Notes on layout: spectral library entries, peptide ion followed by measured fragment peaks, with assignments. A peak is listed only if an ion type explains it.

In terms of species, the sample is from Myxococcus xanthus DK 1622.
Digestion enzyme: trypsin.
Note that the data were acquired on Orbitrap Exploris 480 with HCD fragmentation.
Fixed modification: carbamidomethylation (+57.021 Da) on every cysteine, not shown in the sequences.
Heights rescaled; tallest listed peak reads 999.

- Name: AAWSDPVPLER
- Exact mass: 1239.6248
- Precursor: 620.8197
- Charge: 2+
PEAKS
258.12	42 = int(AW)
274.12	50 = int(WS)
329.16	100 = b3
355.71	24 = y6++
389.15	94 = int(WSD)
416.19	34 = b4
497.27	35 = y4-NH3
514.30	302 = y4
531.21	38 = b5
541.27	63 = y9-NH3++
612.31	23 = parent-NH3++
613.37	26 = y5
710.42	999 = y6
825.45	192 = y7
912.48	358 = y8
Assignment confidence: 0.99